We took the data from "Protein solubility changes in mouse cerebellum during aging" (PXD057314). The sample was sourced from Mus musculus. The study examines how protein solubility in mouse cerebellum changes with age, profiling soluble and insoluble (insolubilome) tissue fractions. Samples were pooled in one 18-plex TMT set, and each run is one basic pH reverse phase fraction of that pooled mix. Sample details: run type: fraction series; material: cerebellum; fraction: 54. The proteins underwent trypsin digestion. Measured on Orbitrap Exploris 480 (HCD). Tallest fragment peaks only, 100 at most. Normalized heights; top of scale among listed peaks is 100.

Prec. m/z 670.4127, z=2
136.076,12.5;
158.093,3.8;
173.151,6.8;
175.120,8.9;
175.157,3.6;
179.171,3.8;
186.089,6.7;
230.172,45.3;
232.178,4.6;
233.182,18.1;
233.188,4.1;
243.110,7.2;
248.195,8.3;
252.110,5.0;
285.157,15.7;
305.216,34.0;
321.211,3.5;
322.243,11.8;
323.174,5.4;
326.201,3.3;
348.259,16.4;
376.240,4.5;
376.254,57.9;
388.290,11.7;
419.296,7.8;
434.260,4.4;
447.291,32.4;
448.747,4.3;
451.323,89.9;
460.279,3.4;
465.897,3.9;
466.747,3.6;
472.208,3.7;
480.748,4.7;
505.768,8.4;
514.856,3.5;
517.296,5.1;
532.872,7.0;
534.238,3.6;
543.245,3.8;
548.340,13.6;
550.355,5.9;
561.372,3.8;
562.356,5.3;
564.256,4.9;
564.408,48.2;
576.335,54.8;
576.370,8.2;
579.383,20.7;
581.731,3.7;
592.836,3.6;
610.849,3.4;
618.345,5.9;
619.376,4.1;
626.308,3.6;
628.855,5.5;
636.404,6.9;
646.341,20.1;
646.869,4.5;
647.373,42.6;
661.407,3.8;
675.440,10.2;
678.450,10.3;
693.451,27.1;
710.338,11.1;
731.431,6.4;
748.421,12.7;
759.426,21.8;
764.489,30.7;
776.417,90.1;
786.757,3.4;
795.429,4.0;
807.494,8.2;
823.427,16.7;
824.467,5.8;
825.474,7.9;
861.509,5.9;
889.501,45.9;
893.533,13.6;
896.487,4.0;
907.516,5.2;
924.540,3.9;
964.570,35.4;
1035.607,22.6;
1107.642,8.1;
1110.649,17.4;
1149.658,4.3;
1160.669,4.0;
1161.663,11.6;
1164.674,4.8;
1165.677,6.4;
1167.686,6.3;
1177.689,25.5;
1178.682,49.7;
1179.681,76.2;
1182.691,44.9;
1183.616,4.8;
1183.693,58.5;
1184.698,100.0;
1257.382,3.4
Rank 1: (tmtpro)-AAEAELK(tmtpro) (99%)
Modifications: a TMTpro tag on the N-terminus and a TMTpro tag on K7
Precursor mass error: +7.8 ppm
Intensity explained: 42%
Bonds covered: 6 of 6
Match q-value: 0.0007
Protein: Intraflagellar transport protein 56 (Ift56, Q8BS45)
Position in protein: 237-243
Species: Mus musculus
Peak labels: [(305.216, "intact tag"), (348.259, "a1"), (376.254, "b1"), (419.296, "a2"), (447.291, "b2"), (451.323, "y1"), (548.340, "a3"), (564.408, "y2"), (576.335, "b3"), (619.376, "a4"), (647.373, "b4"), (661.407, "prec-H2O++"), (675.440, "y3-H2O"), (693.451, "y3"), (748.421, "a5"), (764.489, "y4"), (776.417, "b5"), (861.509, "a6"), (889.501, "b6"), (893.533, "y5"), (964.570, "y6")]